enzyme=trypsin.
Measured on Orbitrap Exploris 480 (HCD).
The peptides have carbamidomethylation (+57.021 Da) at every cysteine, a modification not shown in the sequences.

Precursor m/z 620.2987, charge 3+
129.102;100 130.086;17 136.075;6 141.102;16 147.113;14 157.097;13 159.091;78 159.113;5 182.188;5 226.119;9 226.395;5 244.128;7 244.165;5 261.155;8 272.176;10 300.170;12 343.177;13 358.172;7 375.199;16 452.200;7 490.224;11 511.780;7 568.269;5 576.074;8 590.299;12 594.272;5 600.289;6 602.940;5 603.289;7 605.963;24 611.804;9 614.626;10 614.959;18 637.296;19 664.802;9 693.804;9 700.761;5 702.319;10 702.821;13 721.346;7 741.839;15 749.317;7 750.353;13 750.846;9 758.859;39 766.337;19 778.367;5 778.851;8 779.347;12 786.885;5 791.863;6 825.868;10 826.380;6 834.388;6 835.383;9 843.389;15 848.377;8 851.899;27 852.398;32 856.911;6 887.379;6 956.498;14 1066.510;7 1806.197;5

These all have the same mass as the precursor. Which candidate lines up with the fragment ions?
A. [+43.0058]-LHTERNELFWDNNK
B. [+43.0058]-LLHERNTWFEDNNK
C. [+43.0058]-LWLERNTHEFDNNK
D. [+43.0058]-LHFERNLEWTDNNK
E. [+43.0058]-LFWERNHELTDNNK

C

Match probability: 0.90
Marked peaks:
a1 129.102
immonium W 159.091
y12++ 758.859
y13++ 13C 852.398
y13++ 851.899
y5 637.296
y6 766.337
p-NH3+++ 13C 614.959
y1-NH3 130.086
y3 375.199
y13-NH3++ 843.389
b7 956.498
y1 147.113
y12-NH3++ 750.353
b2 343.177
b1 157.097
y11++ 13C 702.821
internal WL 300.170
y4 490.224
y11++ 702.319
p-NH3+++ 614.626
internal WL-CO 272.176
y11-NH3++ 693.804
b9++ 611.804
y2 261.155
b13-NH3++ 848.377
y7++ 452.200
y6-NH3 749.317
b9-NH3++ 603.289
y2-NH3 244.128
y3-NH3 358.172
y13+++ 568.269